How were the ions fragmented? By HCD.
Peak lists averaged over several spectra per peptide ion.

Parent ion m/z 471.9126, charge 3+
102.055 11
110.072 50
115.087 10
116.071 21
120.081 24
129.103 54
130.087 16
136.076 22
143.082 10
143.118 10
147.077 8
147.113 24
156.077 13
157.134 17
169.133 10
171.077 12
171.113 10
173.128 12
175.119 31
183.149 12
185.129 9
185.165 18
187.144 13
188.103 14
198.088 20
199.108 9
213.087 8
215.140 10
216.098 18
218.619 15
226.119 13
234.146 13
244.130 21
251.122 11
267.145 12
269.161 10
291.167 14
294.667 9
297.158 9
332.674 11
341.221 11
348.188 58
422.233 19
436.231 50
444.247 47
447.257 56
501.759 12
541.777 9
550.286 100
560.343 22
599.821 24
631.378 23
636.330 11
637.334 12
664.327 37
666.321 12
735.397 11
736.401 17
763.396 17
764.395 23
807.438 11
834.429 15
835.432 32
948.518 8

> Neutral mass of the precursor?
The m/z less the proton mass (1.00728), all multiplied by 3, is 1412.716 Da.

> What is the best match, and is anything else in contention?
NTVPDTPRNPFR, probability 99%

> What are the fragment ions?
175.119 -> y1, 267.145 -> y4^2, 444.247 -> y7^2, 501.759 -> y8^2, 550.286 -> y9^2, 599.821 -> y10^2, 216.098 -> b2, 541.777 -> y9-NH3^2, 198.088 -> b2-H2O, 297.158 -> b3-H2O, 188.103 -> a2, 120.081 -> imm F

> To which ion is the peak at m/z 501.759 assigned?
It is y8^2 at m/z 501.759: the last 8 residues (DTPRNPFR), charge 2+.